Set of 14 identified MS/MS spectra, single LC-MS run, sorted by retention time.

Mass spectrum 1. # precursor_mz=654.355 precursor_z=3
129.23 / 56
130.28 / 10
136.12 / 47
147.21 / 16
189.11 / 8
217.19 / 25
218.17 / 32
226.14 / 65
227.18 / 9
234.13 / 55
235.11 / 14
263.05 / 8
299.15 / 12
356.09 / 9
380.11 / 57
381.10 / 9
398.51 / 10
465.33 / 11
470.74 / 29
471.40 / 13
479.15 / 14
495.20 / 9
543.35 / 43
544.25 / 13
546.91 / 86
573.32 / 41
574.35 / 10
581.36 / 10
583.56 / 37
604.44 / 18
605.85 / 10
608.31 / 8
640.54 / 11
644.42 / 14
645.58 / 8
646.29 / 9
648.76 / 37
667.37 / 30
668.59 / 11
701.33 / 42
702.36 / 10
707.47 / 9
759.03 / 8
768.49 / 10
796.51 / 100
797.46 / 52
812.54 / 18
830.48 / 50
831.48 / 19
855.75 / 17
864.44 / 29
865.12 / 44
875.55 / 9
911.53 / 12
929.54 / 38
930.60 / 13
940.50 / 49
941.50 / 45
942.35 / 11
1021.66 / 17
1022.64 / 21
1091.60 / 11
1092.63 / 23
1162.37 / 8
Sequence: AARPTAVEPKPAQTPPDSK
Certainty: fairly confident, 90%
Modified residues: none; Neutral mass: 1960.043 Da
Peaks accounted for: 147.21: y1; 234.13: y2; 299.15: b3; 465.33: y13+++; 470.74: y9++; 543.35: y5; 544.25: y5 isotope; 583.56: y11++; 605.85: b18+++; 644.42: y6; 648.76: parent-H2O+++; 667.37: b7; 768.49: a8; 796.51: b8; 797.46: b8 isotope; 864.44: b17++; 940.50: y9; 1021.66: b10

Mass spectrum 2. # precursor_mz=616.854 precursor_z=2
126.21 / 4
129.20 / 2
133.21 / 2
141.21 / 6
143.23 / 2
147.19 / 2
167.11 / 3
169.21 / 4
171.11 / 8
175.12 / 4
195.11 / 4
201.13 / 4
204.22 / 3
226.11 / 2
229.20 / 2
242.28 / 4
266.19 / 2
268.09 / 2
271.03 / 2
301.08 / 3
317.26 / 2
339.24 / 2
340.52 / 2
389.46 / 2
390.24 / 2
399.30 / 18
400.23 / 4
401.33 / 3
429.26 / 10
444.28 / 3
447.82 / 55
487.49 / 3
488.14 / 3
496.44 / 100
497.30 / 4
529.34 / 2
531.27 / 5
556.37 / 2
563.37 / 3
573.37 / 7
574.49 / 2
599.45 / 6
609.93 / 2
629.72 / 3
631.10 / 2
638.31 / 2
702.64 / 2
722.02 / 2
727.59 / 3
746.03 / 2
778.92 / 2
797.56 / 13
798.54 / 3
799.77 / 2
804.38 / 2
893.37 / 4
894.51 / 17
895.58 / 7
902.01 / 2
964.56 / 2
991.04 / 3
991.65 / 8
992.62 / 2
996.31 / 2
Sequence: VAAPPPATVPQGK
Certainty: confident, 99%
Modified residues: none; From protein: Alpha-1,4-glucan:maltose-1-phosphate maltosyltransferase (glgE, A0A1S1P9N9); Neutral mass: 1231.693 Da
Peaks accounted for: 129.20: y1-H2O; 171.11: b2; 204.22: y2; 242.28: b3; 399.30: y8++; 429.26: y4; 447.82: y9++; 496.44: y10++; 797.56: y8; 798.54: y8 isotope; 894.51: y9; 895.58: y9 isotope; 991.65: y10; 992.62: y10 isotope

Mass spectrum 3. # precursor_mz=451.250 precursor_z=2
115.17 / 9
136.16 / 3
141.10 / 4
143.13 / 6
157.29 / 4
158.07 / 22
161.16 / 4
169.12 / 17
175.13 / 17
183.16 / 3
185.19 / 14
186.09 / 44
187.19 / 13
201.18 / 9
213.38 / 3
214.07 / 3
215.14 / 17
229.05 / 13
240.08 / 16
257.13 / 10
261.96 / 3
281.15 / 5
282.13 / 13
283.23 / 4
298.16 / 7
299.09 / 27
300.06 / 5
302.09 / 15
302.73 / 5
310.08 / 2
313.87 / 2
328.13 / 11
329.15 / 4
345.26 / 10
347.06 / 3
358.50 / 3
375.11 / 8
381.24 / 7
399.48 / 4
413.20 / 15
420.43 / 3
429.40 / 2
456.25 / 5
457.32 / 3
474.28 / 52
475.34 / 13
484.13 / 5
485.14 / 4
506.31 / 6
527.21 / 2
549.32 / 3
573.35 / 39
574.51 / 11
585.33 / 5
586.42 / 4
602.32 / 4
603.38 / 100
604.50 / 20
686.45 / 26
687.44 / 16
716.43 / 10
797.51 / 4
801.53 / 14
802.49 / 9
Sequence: NALPMLSR
Certainty: confident, 99%
Modified residues: none; From protein: Glycogen debranching enzyme (glgX, A0A1S1P9I3); Neutral mass: 900.485 Da
Peaks accounted for: 158.07: a2 or y1-NH3; 169.12: b2-NH3; 175.13: y1; 186.09: b2; 281.15: b3-H2O; 282.13: b3-NH3; 299.09: b3; 302.09: y5++; 375.11: y3; 506.31: y4; 527.21: b5; 585.33: y5-H2O; 603.38: y5; 604.50: y5 isotope; 716.43: y6

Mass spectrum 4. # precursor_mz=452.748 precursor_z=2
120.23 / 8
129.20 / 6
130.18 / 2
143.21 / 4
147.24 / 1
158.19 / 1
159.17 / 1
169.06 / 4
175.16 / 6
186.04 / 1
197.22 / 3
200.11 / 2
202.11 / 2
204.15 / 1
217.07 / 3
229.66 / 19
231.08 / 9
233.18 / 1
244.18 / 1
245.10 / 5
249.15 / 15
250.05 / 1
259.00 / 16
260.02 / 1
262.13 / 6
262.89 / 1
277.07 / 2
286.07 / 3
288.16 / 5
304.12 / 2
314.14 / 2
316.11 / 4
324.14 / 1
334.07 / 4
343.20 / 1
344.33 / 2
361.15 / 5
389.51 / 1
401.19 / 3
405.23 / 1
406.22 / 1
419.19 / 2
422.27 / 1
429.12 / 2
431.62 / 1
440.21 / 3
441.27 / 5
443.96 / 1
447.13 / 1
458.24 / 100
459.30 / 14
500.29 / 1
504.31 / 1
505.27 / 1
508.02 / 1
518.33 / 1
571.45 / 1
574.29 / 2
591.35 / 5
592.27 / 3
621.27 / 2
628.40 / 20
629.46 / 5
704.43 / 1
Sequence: EFGLPVSR
Certainty: confident, 99%
Modified residues: none; From protein: Succinate--CoA ligase [ADP-forming] subunit beta (sucC, A0A1S1P7B2); Neutral mass: 903.481 Da
Peaks accounted for: 120.23: imm F; 175.16: y1; 229.66: y4++; 245.10: y2-NH3; 249.15: a2; 259.00: b2-H2O; 262.13: y2; 277.07: b2; 316.11: b3-H2O; 334.07: b3; 361.15: y3; 429.12: b4-H2O; 440.21: y4-H2O; 441.27: y4-NH3; 458.24: y4; 459.30: y4 isotope; 628.40: y6; 629.46: y6 isotope

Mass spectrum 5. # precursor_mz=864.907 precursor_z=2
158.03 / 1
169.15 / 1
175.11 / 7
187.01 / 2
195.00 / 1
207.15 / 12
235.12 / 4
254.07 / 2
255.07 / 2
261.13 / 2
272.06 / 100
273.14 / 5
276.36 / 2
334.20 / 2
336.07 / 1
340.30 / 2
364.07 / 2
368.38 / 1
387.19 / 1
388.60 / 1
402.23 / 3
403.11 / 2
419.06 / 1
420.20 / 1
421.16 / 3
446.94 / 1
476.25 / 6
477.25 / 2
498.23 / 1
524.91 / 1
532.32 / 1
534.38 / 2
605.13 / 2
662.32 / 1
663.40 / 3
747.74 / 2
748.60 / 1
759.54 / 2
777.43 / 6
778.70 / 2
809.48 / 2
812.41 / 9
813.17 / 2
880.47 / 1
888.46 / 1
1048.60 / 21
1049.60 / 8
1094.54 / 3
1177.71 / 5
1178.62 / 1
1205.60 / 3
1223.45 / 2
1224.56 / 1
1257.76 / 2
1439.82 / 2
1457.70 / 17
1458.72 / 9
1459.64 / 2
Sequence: SFEGMEPAAFFKDPR
Certainty: confident, 99%
Modified residues: none; Neutral mass: 1727.799 Da
Peaks accounted for: 175.11: y1; 207.15: a2; 235.12: b2; 255.07: y2-NH3; 272.06: y2; 387.19: y3; 421.16: b4; 476.25: y8++; 663.40: b6-H2O; 747.74: y13++; 809.48: y6; 812.41: y14-H2O++; 1048.60: y9; 1177.71: y10; 1178.62: y10 isotope; 1457.70: b13; 1458.72: b13 isotope

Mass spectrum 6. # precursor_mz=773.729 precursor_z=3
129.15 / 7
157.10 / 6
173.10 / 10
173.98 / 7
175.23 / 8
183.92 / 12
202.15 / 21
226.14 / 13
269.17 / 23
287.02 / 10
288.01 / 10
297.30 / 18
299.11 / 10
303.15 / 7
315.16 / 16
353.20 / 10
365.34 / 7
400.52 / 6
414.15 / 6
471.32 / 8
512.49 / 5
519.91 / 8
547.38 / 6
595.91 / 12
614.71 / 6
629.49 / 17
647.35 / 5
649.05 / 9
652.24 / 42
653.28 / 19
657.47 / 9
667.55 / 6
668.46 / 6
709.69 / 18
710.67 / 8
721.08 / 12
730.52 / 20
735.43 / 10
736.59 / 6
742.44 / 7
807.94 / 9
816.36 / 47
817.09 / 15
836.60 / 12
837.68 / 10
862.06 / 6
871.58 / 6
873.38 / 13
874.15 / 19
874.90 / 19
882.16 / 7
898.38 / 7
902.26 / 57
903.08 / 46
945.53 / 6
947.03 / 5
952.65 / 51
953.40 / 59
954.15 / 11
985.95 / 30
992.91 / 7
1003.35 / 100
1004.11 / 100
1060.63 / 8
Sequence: GGSITTGDNVDIAGFGVLAENRR
Certainty: fairly confident, 90%
Modified residues: none; From protein: Putative peptidase (KEC54_08320, A0A1P8QWQ3); Neutral mass: 2318.165 Da
Peaks accounted for: 157.10: y1-H2O; 175.23: y1; 183.92: b3-H2O; 202.15: b3; 297.30: b4-H2O; 315.16: b4; 652.24: y12++; 709.69: y13++; 816.36: y15++; 873.38: y16++ or b19++; 902.26: y17++ or b10; 952.65: y18++; 985.95: b21-H2O++; 1003.35: y19++

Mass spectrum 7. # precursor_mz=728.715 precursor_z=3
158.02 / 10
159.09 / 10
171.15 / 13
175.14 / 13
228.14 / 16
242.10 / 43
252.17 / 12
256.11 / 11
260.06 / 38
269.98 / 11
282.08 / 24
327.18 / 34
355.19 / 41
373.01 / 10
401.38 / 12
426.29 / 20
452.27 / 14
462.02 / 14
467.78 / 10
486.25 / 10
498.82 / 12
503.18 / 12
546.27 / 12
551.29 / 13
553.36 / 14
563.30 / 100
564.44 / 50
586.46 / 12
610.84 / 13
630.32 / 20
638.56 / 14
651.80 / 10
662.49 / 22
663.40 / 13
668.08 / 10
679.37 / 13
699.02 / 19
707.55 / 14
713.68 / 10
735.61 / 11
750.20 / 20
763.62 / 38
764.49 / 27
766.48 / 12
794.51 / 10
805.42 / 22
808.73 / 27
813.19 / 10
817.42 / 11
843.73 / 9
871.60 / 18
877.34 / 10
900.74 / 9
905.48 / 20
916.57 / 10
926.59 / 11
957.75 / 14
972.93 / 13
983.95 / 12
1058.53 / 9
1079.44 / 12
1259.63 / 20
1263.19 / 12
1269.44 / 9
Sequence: SATIPEQVVGPDGGITVPYAGR
Certainty: fairly confident, 90%
Modified residues: none; Neutral mass: 2183.123 Da
Peaks accounted for: 158.02: y1-NH3; 159.09: b2; 175.14: y1; 242.10: b3-H2O; 260.06: b3; 355.19: b4-H2O; 452.27: b5-H2O; 546.27: y5-NH3; 553.36: y11++; 563.30: y5; 564.44: y5 isotope; 630.32: y13++; 662.49: y6; 763.62: y7; 916.57: y9-NH3; 1079.44: b11; 1259.63: y13

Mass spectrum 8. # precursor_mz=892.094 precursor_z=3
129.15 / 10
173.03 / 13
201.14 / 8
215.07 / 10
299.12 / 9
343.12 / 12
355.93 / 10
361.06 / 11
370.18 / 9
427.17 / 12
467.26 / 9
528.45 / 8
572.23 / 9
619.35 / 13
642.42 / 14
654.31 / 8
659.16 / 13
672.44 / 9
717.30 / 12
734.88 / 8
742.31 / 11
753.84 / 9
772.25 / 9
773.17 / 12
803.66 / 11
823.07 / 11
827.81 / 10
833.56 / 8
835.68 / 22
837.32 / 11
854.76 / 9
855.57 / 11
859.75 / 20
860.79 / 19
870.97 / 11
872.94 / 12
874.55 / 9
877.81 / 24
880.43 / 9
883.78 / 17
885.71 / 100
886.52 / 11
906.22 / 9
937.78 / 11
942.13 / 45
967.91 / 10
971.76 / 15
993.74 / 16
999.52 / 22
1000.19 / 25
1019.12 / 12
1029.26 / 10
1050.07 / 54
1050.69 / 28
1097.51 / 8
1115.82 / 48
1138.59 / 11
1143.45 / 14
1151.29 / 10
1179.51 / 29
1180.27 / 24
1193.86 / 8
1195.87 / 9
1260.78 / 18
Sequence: GDGSGAMTDLPEGILGENEVLSNRDK
Certainty: fairly confident, 90%
Modified residues: none; Neutral mass: 2673.260 Da
Peaks accounted for: 129.15: y1-H2O; 173.03: b2; 299.12: b4-H2O; 427.17: b6-H2O; 619.35: y5; 642.42: b14-H2O++; 837.32: y15++; 885.71: y16++; 942.13: y17++; 999.52: y18++; 1050.07: y19++; 1115.82: y20++; 1151.29: y21++; 1179.51: y22++; 1260.78: y11

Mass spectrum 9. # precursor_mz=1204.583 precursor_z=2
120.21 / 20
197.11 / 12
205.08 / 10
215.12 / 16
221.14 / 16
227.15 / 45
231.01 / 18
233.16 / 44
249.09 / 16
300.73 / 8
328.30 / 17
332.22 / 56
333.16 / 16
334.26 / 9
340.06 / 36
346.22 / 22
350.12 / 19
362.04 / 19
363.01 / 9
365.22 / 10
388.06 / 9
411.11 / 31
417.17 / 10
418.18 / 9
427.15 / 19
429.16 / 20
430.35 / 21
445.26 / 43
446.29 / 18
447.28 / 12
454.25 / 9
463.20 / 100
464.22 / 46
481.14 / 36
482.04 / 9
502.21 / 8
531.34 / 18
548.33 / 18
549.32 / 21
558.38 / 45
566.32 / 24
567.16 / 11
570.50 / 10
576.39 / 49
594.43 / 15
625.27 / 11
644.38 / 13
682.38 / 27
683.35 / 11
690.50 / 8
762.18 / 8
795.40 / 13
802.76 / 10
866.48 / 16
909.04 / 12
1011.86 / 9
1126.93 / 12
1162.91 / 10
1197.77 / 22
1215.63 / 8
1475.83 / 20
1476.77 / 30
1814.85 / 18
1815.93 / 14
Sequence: MTFTLPELPYAYDALGPYMSK
Certainty: confident, 99%
Modified residues: none; From protein: Superoxide dismutase (sodB, A0A1S1P2J3); Neutral mass: 2407.151 Da
Peaks accounted for: 120.21: imm F; 205.08: a2; 215.12: b2-H2O; 233.16: b2; 362.04: b3-H2O; 365.22: y3; 463.20: b4-H2O; 481.14: b4; 482.04: b4 isotope; 566.32: a5; 576.39: b5-H2O; 594.43: b5; 625.27: y5; 682.38: y6; 683.35: y6 isotope; 795.40: y7; 866.48: y8; 1215.63: y11; 1475.83: y13; 1814.85: y16; 1815.93: y16 isotope

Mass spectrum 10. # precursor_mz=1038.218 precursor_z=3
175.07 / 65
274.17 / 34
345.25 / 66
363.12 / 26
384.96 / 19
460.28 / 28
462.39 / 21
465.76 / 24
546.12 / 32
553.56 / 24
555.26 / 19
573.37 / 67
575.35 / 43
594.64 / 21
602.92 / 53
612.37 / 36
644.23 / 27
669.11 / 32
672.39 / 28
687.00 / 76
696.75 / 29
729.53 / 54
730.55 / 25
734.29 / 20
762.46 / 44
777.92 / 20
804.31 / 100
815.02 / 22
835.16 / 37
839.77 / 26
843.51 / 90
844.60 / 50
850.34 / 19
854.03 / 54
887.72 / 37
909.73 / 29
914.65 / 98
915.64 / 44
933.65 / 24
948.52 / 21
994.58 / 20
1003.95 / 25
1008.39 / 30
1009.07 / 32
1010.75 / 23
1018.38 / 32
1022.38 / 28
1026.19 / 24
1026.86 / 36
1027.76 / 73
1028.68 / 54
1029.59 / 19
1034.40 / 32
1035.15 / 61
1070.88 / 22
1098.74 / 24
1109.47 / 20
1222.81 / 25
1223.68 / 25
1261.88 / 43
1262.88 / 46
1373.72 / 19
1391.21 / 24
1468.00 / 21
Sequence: VSVTENKYTSILMGTVQYAIANGVLDAVR
Certainty: confident, 99%
Modified residues: none; Neutral mass: 3111.632 Da
Peaks accounted for: 175.07: y1; 274.17: y2; 345.25: y3; 460.28: y4; 555.26: y5-H2O or b10++; 573.37: y5; 672.39: y6; 729.53: y7; 730.55: y7 isotope; 734.29: b13++; 762.46: b14++; 815.02: y16-H2O++; 843.51: y8; 844.60: y8 isotope; 909.73: y25+++; 914.65: y9; 915.64: y9 isotope; 1008.39: b18++; 1022.38: b9; 1027.76: y10; 1028.68: y10 isotope; 1098.74: y11; 1109.47: b10; 1222.81: b11; 1261.88: y12

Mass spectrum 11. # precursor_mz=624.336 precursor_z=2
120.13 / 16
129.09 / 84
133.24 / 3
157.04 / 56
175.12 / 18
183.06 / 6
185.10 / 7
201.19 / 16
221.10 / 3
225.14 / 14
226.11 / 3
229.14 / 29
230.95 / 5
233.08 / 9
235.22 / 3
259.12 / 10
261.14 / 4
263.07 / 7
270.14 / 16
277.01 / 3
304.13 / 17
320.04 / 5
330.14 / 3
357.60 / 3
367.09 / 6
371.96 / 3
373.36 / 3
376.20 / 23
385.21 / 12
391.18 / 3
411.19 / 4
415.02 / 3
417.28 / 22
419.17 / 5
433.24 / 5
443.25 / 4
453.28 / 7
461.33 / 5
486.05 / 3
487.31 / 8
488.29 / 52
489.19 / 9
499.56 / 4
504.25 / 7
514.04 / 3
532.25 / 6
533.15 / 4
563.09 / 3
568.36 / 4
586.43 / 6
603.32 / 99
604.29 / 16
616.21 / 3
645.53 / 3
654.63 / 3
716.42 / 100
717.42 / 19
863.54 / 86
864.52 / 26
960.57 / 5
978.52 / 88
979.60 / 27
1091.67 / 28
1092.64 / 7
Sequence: GVLDFLDALER
Certainty: confident, 99%
Modified residues: none; Neutral mass: 1246.657 Da
Peaks accounted for: 120.13: imm F; 129.09: a2; 157.04: b2; 175.12: y1; 270.14: b3; 304.13: y2; 385.21: b4; 417.28: y3; 488.29: y4; 489.19: y4 isotope; 504.25: a5; 532.25: b5; 603.32: y5; 604.29: y5 isotope; 716.42: y6; 717.42: y6 isotope; 863.54: y7; 864.52: y7 isotope; 960.57: y8-H2O; 978.52: y8; 979.60: y8 isotope; 1091.67: y9; 1092.64: y9 isotope

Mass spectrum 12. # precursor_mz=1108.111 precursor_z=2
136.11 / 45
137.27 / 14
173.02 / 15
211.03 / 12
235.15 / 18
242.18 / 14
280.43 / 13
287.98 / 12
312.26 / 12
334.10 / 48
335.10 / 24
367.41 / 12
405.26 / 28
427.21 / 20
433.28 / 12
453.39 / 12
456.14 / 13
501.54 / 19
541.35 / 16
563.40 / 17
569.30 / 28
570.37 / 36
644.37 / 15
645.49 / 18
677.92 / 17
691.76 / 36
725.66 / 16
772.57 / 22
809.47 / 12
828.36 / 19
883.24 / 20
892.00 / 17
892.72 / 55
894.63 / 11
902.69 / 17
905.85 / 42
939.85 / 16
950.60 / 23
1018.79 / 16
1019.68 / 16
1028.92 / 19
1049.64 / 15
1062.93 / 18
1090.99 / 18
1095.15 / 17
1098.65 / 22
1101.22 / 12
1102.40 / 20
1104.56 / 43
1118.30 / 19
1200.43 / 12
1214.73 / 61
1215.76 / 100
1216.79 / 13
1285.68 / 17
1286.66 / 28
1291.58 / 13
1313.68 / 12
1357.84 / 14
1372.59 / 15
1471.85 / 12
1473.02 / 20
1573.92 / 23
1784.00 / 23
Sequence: LGYVPLTDAAPVIAAAELGFAR
Certainty: fairly confident, 90%
Modified residues: none; From protein: ABC transporter substrate-binding protein (KEC54_25830, A0AAX3WGT4); Neutral mass: 2214.207 Da
Peaks accounted for: 136.11: imm Y; 334.10: b3; 405.26: a4; 433.28: b4; 563.40: y5; 892.00: y18++; 905.85: y9; 1018.79: y10; 1098.65: b11; 1214.73: y12; 1285.68: y13; 1471.85: y15

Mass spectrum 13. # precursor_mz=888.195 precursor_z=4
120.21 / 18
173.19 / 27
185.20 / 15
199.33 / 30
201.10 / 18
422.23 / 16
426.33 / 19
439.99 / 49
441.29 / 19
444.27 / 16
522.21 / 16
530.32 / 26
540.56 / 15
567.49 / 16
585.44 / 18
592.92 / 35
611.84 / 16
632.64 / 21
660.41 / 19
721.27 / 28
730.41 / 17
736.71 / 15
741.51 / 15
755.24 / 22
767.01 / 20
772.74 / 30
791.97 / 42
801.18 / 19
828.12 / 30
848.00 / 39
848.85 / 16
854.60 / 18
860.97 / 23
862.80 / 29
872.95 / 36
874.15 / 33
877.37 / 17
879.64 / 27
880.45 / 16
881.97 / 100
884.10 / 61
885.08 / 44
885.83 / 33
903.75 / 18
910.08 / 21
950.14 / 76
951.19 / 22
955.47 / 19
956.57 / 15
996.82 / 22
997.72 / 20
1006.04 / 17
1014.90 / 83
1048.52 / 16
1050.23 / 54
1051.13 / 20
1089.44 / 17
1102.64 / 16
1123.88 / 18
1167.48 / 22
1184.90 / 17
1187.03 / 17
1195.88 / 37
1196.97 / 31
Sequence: ILSATVYLADIGSFAEMNAAWDAWVDKGNPPAR
Certainty: fairly confident, 90%
Modified residues: none; Neutral mass: 3548.751 Da
Peaks accounted for: 120.21: imm F; 199.33: a2; 422.23: y4-H2O; 439.99: y4; 585.44: b6; 730.41: b7-H2O; 791.97: y14++; 854.60: y8; 950.14: y17++; 1014.90: y18++; 1050.23: y19++; 1123.88: y20++; 1167.48: y21++; 1195.88: y22++

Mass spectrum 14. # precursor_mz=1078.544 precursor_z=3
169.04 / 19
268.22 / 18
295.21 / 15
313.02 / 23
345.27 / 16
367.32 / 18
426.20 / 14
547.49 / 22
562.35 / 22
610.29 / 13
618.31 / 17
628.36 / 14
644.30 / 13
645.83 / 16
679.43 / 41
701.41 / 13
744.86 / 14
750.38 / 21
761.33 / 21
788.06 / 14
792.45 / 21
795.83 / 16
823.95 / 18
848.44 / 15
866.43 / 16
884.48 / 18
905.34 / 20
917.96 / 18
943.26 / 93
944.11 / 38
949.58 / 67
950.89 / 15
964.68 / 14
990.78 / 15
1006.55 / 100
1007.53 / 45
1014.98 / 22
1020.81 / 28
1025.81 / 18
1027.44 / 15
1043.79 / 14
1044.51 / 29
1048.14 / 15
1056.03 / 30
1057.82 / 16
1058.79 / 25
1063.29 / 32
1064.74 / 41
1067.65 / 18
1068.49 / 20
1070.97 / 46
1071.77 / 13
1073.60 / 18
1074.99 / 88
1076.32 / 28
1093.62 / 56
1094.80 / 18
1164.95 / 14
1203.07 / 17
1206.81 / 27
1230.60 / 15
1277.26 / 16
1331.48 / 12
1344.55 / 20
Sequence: GSDAFMSAVAAEVLPAGSPVAVLSGPSFASDVAR
Certainty: fairly confident, 90%
Modified residues: none; From protein: Glycerol-3-phosphate dehydrogenase [NAD(P)+] (gpsA, A0AAX3WHC7); Neutral mass: 3232.610 Da
Peaks accounted for: 345.27: y3; 547.49: y5 or y11++; 618.31: y6; 788.06: b17++; 848.44: b9-H2O; 866.43: b9; 943.26: y20++; 949.58: y9; 990.78: y21-H2O++; 1006.55: y10; 1007.53: y10 isotope; 1070.97: b23++; 1093.62: y11; 1094.80: y11 isotope; 1206.81: y12; 1344.55: b29++

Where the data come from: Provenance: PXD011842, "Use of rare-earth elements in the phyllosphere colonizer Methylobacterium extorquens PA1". Sample origin: Methylorubrum extorquens PA1. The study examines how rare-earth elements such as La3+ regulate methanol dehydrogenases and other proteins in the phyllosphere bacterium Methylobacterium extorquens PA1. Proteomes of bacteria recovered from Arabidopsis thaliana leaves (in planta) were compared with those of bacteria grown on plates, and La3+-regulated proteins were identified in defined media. The digesting enzyme was trypsin. Instrument: Orbitrap Fusion (fragmentation by HCD). The fragment scans are low resolution (about ±0.5 m/z).